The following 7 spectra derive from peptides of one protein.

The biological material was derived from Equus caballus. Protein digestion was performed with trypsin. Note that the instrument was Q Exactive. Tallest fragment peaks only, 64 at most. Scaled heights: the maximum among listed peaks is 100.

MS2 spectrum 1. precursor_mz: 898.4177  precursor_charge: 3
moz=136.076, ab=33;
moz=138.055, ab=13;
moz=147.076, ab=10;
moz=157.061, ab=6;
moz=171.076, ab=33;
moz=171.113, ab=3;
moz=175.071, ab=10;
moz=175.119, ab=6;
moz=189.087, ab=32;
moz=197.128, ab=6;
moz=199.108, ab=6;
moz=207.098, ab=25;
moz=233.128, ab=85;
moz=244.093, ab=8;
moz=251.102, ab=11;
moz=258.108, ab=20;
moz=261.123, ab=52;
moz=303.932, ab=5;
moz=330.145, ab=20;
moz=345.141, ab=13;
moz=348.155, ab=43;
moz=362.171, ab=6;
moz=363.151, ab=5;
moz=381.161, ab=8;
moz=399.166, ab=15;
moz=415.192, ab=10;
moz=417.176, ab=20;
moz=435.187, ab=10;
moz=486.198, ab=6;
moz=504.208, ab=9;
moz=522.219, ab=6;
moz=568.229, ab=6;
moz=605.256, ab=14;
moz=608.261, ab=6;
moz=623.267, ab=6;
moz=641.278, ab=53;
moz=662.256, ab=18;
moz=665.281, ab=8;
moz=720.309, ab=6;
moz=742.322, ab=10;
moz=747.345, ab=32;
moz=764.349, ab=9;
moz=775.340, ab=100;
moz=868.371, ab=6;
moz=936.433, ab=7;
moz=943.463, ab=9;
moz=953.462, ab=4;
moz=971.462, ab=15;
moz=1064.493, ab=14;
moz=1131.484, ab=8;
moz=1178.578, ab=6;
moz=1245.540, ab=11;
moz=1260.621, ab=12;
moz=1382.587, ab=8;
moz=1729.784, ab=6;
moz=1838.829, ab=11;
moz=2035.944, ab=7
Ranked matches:
  REEC(cam)SIPVC(cam)GGHGVTAQLTPYSSST - almost certain, 99%
Peak annotations:
moz=136.076, ab=33, id=imm. Y;
moz=138.055, ab=13, id=?;
moz=147.076, ab=10, id=?;
moz=157.061, ab=6, id=?;
moz=171.076, ab=33, id=?;
moz=171.113, ab=3, id=?;
moz=175.071, ab=10, id=?;
moz=175.119, ab=6, id=?;
moz=189.087, ab=32, id=y2-H2O+;
moz=197.128, ab=6, id=?;
moz=199.108, ab=6, id=?;
moz=207.098, ab=25, id=y2+;
moz=233.128, ab=85, id=?;
moz=244.093, ab=8, id=?;
moz=251.102, ab=11, id=?;
moz=258.108, ab=20, id=?;
moz=261.123, ab=52, id=?;
moz=303.932, ab=5, id=?;
moz=330.145, ab=20, id=internal PYS-H2O;
moz=345.141, ab=13, id=?;
moz=348.155, ab=43, id=internal PYS;
moz=362.171, ab=6, id=internal TPY;
moz=363.151, ab=5, id=y4-H2O+;
moz=381.161, ab=8, id=y4+;
moz=399.166, ab=15, id=?;
moz=415.192, ab=10, id=b3+;
moz=417.176, ab=20, id=?;
moz=435.187, ab=10, id=internal PYSS;
moz=486.198, ab=6, id=?;
moz=504.208, ab=9, id=?;
moz=522.219, ab=6, id=internal PYSSS;
moz=568.229, ab=6, id=?;
moz=605.256, ab=14, id=?;
moz=608.261, ab=6, id=internal PVC(cam)GGH;
moz=623.267, ab=6, id=b11++;
moz=641.278, ab=53, id=y6+;
moz=662.256, ab=18, id=b5+;
moz=665.281, ab=8, id=?;
moz=720.309, ab=6, id=b13++;
moz=742.322, ab=10, id=y7+;
moz=747.345, ab=32, id=a6+;
moz=764.349, ab=9, id=?;
moz=775.340, ab=100, id=b6+;
moz=868.371, ab=6, id=?;
moz=936.433, ab=7, id=?;
moz=943.463, ab=9, id=a8+;
moz=953.462, ab=4, id=b8-H2O+;
moz=971.462, ab=15, id=b8+;
moz=1064.493, ab=14, id=?;
moz=1131.484, ab=8, id=b9+;
moz=1178.578, ab=6, id=?;
moz=1245.540, ab=11, id=b11+;
moz=1260.621, ab=12, id=?;
moz=1382.587, ab=8, id=b12+;
moz=1729.784, ab=6, id=?;
moz=1838.829, ab=11, id=b17+;
moz=2035.944, ab=7, id=b19-NH3+

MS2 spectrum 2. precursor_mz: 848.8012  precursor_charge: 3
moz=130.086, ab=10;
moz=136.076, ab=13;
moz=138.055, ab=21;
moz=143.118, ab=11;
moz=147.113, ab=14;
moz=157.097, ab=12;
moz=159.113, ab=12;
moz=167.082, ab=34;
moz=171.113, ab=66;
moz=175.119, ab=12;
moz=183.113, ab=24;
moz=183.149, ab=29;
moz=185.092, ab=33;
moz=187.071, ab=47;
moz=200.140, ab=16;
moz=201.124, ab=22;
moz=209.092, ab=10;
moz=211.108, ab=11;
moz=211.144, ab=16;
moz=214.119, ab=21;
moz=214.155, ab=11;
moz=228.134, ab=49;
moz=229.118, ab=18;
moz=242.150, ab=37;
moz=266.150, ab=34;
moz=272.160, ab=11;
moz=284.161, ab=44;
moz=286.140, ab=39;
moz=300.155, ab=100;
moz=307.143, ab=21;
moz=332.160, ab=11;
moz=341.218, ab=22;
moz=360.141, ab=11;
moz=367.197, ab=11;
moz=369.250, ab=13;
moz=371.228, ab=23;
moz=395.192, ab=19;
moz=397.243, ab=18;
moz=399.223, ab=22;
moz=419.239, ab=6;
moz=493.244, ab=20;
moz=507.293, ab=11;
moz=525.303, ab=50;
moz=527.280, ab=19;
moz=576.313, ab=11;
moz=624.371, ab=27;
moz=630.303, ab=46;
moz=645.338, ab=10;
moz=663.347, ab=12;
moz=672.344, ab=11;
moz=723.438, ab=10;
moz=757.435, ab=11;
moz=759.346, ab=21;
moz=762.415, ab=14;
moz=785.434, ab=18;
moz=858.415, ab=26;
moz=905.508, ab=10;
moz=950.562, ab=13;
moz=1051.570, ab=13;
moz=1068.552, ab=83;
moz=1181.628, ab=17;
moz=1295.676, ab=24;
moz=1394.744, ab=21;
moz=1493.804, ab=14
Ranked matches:
  IGEVQPSVLQVVNLPIVEHSVC(cam)K - almost certain, 99%
Peak annotations:
moz=130.086, ab=10, id=y1-NH3+;
moz=136.076, ab=13, id=?;
moz=138.055, ab=21, id=?;
moz=143.118, ab=11, id=a2+;
moz=147.113, ab=14, id=y1+;
moz=157.097, ab=12, id=?;
moz=159.113, ab=12, id=?;
moz=167.082, ab=34, id=?;
moz=171.113, ab=66, id=b2+;
moz=175.119, ab=12, id=?;
moz=183.113, ab=24, id=?;
moz=183.149, ab=29, id=?;
moz=185.092, ab=33, id=?;
moz=187.071, ab=47, id=?;
moz=200.140, ab=16, id=?;
moz=201.124, ab=22, id=?;
moz=209.092, ab=10, id=?;
moz=211.108, ab=11, id=?;
moz=211.144, ab=16, id=?;
moz=214.119, ab=21, id=?;
moz=214.155, ab=11, id=?;
moz=228.134, ab=49, id=?;
moz=229.118, ab=18, id=?;
moz=242.150, ab=37, id=?;
moz=266.150, ab=34, id=internal PSV-H2O;
moz=272.160, ab=11, id=a3+;
moz=284.161, ab=44, id=internal PSV;
moz=286.140, ab=39, id=internal GEV;
moz=300.155, ab=100, id=b3+;
moz=307.143, ab=21, id=y2+;
moz=332.160, ab=11, id=?;
moz=341.218, ab=22, id=internal VLQ;
moz=360.141, ab=11, id=?;
moz=367.197, ab=11, id=?;
moz=369.250, ab=13, id=?;
moz=371.228, ab=23, id=a4+;
moz=395.192, ab=19, id=?;
moz=397.243, ab=18, id=internal PSVL;
moz=399.223, ab=22, id=b4+;
moz=419.239, ab=6, id=?;
moz=493.244, ab=20, id=y4+;
moz=507.293, ab=11, id=?;
moz=525.303, ab=50, id=internal PSVLQ;
moz=527.280, ab=19, id=b5+;
moz=576.313, ab=11, id=internal PIVEH;
moz=624.371, ab=27, id=internal PSVLQV;
moz=630.303, ab=46, id=y5+;
moz=645.338, ab=10, id=?;
moz=663.347, ab=12, id=internal PIVEHS;
moz=672.344, ab=11, id=?;
moz=723.438, ab=10, id=?;
moz=757.435, ab=11, id=?;
moz=759.346, ab=21, id=y6+;
moz=762.415, ab=14, id=?;
moz=785.434, ab=18, id=?;
moz=858.415, ab=26, id=y7+;
moz=905.508, ab=10, id=b9-H2O+;
moz=950.562, ab=13, id=?;
moz=1051.570, ab=13, id=b10+;
moz=1068.552, ab=83, id=y9+;
moz=1181.628, ab=17, id=y10+;
moz=1295.676, ab=24, id=y11+;
moz=1394.744, ab=21, id=y12+;
moz=1493.804, ab=14, id=y13+

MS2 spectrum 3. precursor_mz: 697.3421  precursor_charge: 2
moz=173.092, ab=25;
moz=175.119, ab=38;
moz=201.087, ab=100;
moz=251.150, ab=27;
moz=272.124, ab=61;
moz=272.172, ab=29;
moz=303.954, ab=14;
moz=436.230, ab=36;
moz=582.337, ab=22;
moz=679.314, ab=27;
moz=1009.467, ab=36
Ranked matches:
  AEALSKDQDFNR - almost certain, 99%
Peak annotations:
moz=173.092, ab=25, id=a2+;
moz=175.119, ab=38, id=y1+;
moz=201.087, ab=100, id=b2+;
moz=251.150, ab=27, id=?;
moz=272.124, ab=61, id=b3+;
moz=272.172, ab=29, id=?;
moz=303.954, ab=14, id=?;
moz=436.230, ab=36, id=y3+;
moz=582.337, ab=22, id=?;
moz=679.314, ab=27, id=y5+;
moz=1009.467, ab=36, id=y8+

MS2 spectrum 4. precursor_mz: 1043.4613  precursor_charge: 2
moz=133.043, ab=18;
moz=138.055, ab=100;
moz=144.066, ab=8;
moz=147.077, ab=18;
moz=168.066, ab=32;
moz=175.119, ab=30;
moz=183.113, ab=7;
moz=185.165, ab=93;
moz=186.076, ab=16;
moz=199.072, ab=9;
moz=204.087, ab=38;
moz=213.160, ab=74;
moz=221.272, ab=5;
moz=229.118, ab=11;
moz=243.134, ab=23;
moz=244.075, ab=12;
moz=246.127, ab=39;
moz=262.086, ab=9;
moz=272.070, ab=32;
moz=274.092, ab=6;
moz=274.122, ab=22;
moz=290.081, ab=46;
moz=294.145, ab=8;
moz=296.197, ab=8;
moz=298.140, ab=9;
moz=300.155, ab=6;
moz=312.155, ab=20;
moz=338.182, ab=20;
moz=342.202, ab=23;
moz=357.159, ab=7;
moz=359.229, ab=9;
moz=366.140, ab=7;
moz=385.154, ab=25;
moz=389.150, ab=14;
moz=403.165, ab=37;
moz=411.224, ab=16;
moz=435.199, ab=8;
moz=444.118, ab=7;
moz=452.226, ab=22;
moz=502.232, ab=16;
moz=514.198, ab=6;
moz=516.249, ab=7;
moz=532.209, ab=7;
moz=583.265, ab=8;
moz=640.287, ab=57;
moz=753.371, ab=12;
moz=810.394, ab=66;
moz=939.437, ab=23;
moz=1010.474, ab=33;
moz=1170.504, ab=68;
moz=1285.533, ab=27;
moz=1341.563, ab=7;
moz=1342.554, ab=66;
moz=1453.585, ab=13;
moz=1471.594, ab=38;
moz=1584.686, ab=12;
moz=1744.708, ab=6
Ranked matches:
  LVEC(cam)LEGN(deam)C(cam)AEGLGMNYR - almost certain, 99%
Peak annotations:
moz=133.043, ab=18, id=imm. C(cam);
moz=138.055, ab=100, id=?;
moz=144.066, ab=8, id=?;
moz=147.077, ab=18, id=?;
moz=168.066, ab=32, id=?;
moz=175.119, ab=30, id=y1+;
moz=183.113, ab=7, id=?;
moz=185.165, ab=93, id=a2+;
moz=186.076, ab=16, id=?;
moz=199.072, ab=9, id=?;
moz=204.087, ab=38, id=?;
moz=213.160, ab=74, id=b2+;
moz=221.272, ab=5, id=?;
moz=229.118, ab=11, id=internal VE;
moz=243.134, ab=23, id=internal LE;
moz=244.075, ab=12, id=?;
moz=246.127, ab=39, id=internal C(cam)L-CO;
moz=262.086, ab=9, id=internal EC(cam)-CO;
moz=272.070, ab=32, id=internal EC(cam)-H2O;
moz=274.092, ab=6, id=?;
moz=274.122, ab=22, id=internal C(cam)L;
moz=290.081, ab=46, id=internal EC(cam);
moz=294.145, ab=8, id=?;
moz=296.197, ab=8, id=?;
moz=298.140, ab=9, id=?;
moz=300.155, ab=6, id=internal LEG;
moz=312.155, ab=20, id=?;
moz=338.182, ab=20, id=y2+;
moz=342.202, ab=23, id=b3+;
moz=357.159, ab=7, id=?;
moz=359.229, ab=9, id=?;
moz=366.140, ab=7, id=?;
moz=385.154, ab=25, id=internal EC(cam)L-H2O;
moz=389.150, ab=14, id=internal VEC(cam);
moz=403.165, ab=37, id=internal EC(cam)L;
moz=411.224, ab=16, id=?;
moz=435.199, ab=8, id=y3-NH3+;
moz=444.118, ab=7, id=?;
moz=452.226, ab=22, id=y3+;
moz=502.232, ab=16, id=b4+;
moz=514.198, ab=6, id=?;
moz=516.249, ab=7, id=?;
moz=532.209, ab=7, id=internal EC(cam)LE;
moz=583.265, ab=8, id=y4+;
moz=640.287, ab=57, id=y5+;
moz=753.371, ab=12, id=y6+;
moz=810.394, ab=66, id=y7+;
moz=939.437, ab=23, id=y8+;
moz=1010.474, ab=33, id=y9+;
moz=1170.504, ab=68, id=y10+;
moz=1285.533, ab=27, id=y11+;
moz=1341.563, ab=7, id=?;
moz=1342.554, ab=66, id=y12+;
moz=1453.585, ab=13, id=y13-H2O+;
moz=1471.594, ab=38, id=y13+;
moz=1584.686, ab=12, id=y14+;
moz=1744.708, ab=6, id=y15+

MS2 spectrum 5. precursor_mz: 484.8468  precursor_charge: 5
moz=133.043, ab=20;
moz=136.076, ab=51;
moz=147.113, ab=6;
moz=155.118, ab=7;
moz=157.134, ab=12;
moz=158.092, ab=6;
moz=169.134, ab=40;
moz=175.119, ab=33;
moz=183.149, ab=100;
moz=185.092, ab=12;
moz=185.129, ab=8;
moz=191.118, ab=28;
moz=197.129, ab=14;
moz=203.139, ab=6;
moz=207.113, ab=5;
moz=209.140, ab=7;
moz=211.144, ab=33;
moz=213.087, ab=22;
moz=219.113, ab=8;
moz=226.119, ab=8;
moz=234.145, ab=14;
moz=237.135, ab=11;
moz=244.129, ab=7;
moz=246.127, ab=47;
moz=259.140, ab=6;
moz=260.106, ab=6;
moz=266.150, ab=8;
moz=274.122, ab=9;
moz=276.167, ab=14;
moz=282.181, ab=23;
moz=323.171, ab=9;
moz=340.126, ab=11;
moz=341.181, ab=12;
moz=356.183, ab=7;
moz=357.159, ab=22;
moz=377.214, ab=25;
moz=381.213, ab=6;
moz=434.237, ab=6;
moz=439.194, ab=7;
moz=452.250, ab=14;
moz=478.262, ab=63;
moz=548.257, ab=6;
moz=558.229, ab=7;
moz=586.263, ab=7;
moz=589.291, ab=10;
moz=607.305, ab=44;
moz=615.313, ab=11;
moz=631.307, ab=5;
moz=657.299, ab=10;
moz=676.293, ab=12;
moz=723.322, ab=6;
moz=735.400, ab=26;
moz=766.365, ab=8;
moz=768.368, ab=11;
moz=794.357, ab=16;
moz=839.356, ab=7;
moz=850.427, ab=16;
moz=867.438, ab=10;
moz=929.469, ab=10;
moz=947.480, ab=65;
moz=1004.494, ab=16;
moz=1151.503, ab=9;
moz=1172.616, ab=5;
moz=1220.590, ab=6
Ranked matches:
  PIAFSDHVHPVC(cam)LPDKETTTR - almost certain, 99%
Peak annotations:
moz=133.043, ab=20, id=imm. C(cam);
moz=136.076, ab=51, id=?;
moz=147.113, ab=6, id=?;
moz=155.118, ab=7, id=?;
moz=157.134, ab=12, id=internal IA-CO;
moz=158.092, ab=6, id=y1-NH3+;
moz=169.134, ab=40, id=internal PV-CO;
moz=175.119, ab=33, id=y1+;
moz=183.149, ab=100, id=a2+;
moz=185.092, ab=12, id=internal PD-CO;
moz=185.129, ab=8, id=internal IA;
moz=191.118, ab=28, id=internal AF-CO;
moz=197.129, ab=14, id=internal PV;
moz=203.139, ab=6, id=?;
moz=207.113, ab=5, id=?;
moz=209.140, ab=7, id=internal HV-CO;
moz=211.144, ab=33, id=b2+;
moz=213.087, ab=22, id=internal PD;
moz=219.113, ab=8, id=internal AF;
moz=226.119, ab=8, id=?;
moz=234.145, ab=14, id=?;
moz=237.135, ab=11, id=internal HV;
moz=244.129, ab=7, id=internal DK;
moz=246.127, ab=47, id=internal C(cam)L-CO;
moz=259.140, ab=6, id=y2-NH3+;
moz=260.106, ab=6, id=internal VC(cam);
moz=266.150, ab=8, id=?;
moz=274.122, ab=9, id=internal C(cam)L;
moz=276.167, ab=14, id=y2+;
moz=282.181, ab=23, id=b3+;
moz=323.171, ab=9, id=?;
moz=340.126, ab=11, id=internal SDH;
moz=341.181, ab=12, id=internal PDK;
moz=356.183, ab=7, id=?;
moz=357.159, ab=22, id=internal PVC(cam);
moz=377.214, ab=25, id=y3+;
moz=381.213, ab=6, id=?;
moz=434.237, ab=6, id=?;
moz=439.194, ab=7, id=internal SDHV;
moz=452.250, ab=14, id=?;
moz=478.262, ab=63, id=y4+;
moz=548.257, ab=6, id=?;
moz=558.229, ab=7, id=?;
moz=586.263, ab=7, id=?;
moz=589.291, ab=10, id=y5-H2O+;
moz=607.305, ab=44, id=y5+;
moz=615.313, ab=11, id=?;
moz=631.307, ab=5, id=b6+;
moz=657.299, ab=10, id=?;
moz=676.293, ab=12, id=?;
moz=723.322, ab=6, id=?;
moz=735.400, ab=26, id=y6+;
moz=766.365, ab=8, id=?;
moz=768.368, ab=11, id=b7+;
moz=794.357, ab=16, id=?;
moz=839.356, ab=7, id=?;
moz=850.427, ab=16, id=y7+;
moz=867.438, ab=10, id=b8+;
moz=929.469, ab=10, id=y8-H2O+;
moz=947.480, ab=65, id=y8+;
moz=1004.494, ab=16, id=b9+;
moz=1151.503, ab=9, id=?;
moz=1172.616, ab=5, id=?;
moz=1220.590, ab=6, id=y10+

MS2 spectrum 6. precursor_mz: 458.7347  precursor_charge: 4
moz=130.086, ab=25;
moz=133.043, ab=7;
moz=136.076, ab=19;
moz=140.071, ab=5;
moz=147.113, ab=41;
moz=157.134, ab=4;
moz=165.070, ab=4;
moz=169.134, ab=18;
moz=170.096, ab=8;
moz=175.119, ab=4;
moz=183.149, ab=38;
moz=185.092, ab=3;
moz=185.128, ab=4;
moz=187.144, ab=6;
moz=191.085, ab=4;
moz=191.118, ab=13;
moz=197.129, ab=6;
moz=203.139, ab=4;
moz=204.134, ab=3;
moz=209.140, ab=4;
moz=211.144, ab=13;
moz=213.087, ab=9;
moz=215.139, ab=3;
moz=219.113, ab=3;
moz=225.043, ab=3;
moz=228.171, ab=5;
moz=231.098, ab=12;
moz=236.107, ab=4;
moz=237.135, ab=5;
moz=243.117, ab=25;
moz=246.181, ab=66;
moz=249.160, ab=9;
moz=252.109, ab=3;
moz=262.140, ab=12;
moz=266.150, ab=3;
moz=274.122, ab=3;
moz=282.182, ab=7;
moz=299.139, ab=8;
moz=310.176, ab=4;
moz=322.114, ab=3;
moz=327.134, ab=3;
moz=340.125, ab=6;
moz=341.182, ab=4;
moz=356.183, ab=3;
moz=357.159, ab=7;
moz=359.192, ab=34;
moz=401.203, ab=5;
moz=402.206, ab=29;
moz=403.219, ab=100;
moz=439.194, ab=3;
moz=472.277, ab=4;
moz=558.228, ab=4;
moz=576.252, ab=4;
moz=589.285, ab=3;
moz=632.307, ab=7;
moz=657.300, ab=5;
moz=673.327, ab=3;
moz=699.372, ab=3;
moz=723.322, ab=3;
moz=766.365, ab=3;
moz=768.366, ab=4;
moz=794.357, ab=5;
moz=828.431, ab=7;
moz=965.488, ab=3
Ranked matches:
  PIAFSDHVHPVC(cam)LPDK - almost certain, 99%
Peak annotations:
moz=130.086, ab=25, id=y1-NH3+;
moz=133.043, ab=7, id=imm. C(cam);
moz=136.076, ab=19, id=?;
moz=140.071, ab=5, id=?;
moz=147.113, ab=41, id=y1+;
moz=157.134, ab=4, id=?;
moz=165.070, ab=4, id=?;
moz=169.134, ab=18, id=?;
moz=170.096, ab=8, id=?;
moz=175.119, ab=4, id=?;
moz=183.149, ab=38, id=a2+;
moz=185.092, ab=3, id=?;
moz=185.128, ab=4, id=?;
moz=187.144, ab=6, id=?;
moz=191.085, ab=4, id=?;
moz=191.118, ab=13, id=?;
moz=197.129, ab=6, id=?;
moz=203.139, ab=4, id=?;
moz=204.134, ab=3, id=?;
moz=209.140, ab=4, id=?;
moz=211.144, ab=13, id=b2+;
moz=213.087, ab=9, id=?;
moz=215.139, ab=3, id=?;
moz=219.113, ab=3, id=?;
moz=225.043, ab=3, id=?;
moz=228.171, ab=5, id=?;
moz=231.098, ab=12, id=?;
moz=236.107, ab=4, id=?;
moz=237.135, ab=5, id=?;
moz=243.117, ab=25, id=?;
moz=246.181, ab=66, id=?;
moz=249.160, ab=9, id=?;
moz=252.109, ab=3, id=?;
moz=262.140, ab=12, id=y2+;
moz=266.150, ab=3, id=?;
moz=274.122, ab=3, id=?;
moz=282.182, ab=7, id=b3+;
moz=299.139, ab=8, id=?;
moz=310.176, ab=4, id=?;
moz=322.114, ab=3, id=internal SDH-H2O;
moz=327.134, ab=3, id=?;
moz=340.125, ab=6, id=internal SDH;
moz=341.182, ab=4, id=y3-H2O+;
moz=356.183, ab=3, id=?;
moz=357.159, ab=7, id=internal PVC(cam);
moz=359.192, ab=34, id=y3+;
moz=401.203, ab=5, id=?;
moz=402.206, ab=29, id=?;
moz=403.219, ab=100, id=?;
moz=439.194, ab=3, id=internal SDHV;
moz=472.277, ab=4, id=y4+;
moz=558.228, ab=4, id=?;
moz=576.252, ab=4, id=?;
moz=589.285, ab=3, id=?;
moz=632.307, ab=7, id=y5+;
moz=657.300, ab=5, id=?;
moz=673.327, ab=3, id=?;
moz=699.372, ab=3, id=?;
moz=723.322, ab=3, id=?;
moz=766.365, ab=3, id=?;
moz=768.366, ab=4, id=b7+;
moz=794.357, ab=5, id=?;
moz=828.431, ab=7, id=y7+;
moz=965.488, ab=3, id=y8+

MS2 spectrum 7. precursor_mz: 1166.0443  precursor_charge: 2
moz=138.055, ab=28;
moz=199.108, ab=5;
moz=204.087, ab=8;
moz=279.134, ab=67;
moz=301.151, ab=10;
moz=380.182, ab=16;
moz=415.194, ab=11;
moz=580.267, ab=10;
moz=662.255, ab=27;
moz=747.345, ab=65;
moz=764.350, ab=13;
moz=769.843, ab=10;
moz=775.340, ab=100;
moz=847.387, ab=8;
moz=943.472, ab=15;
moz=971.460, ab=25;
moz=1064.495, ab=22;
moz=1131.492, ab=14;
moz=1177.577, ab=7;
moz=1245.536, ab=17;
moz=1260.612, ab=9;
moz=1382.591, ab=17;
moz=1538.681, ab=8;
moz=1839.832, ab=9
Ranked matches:
  REEC(cam)SIPVC(cam)GGHGVTAQLTPY - almost certain, 99%
Peak annotations:
moz=138.055, ab=28, id=?;
moz=199.108, ab=5, id=internal TP;
moz=204.087, ab=8, id=?;
moz=279.134, ab=67, id=y2+;
moz=301.151, ab=10, id=internal TAQ;
moz=380.182, ab=16, id=y3+;
moz=415.194, ab=11, id=b3+;
moz=580.267, ab=10, id=?;
moz=662.255, ab=27, id=b5+;
moz=747.345, ab=65, id=a6+;
moz=764.350, ab=13, id=?;
moz=769.843, ab=10, id=b14++;
moz=775.340, ab=100, id=b6+;
moz=847.387, ab=8, id=?;
moz=943.472, ab=15, id=a8+;
moz=971.460, ab=25, id=b8+;
moz=1064.495, ab=22, id=?;
moz=1131.492, ab=14, id=b9+;
moz=1177.577, ab=7, id=?;
moz=1245.536, ab=17, id=b11+;
moz=1260.612, ab=9, id=?;
moz=1382.591, ab=17, id=b12+;
moz=1538.681, ab=8, id=b14+;
moz=1839.832, ab=9, id=?

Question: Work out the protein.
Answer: Prothrombin (F2, F7BFJ1).

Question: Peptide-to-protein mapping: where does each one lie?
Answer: LVECLEGNCAEGLGMNYR (101-118), REECSIPVCGGHGVTAQLTPY (179-199), REECSIPVCGGHGVTAQLTPYSSST (179-203), AEALSKDQDFNR (242-253), PIAFSDHVHPVCLPDK (471-486), PIAFSDHVHPVCLPDKETTTR (471-491), IGEVQPSVLQVVNLPIVEHSVCK (515-537).

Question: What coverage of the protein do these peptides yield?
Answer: They account for 99 of the protein's 622 residues (16%).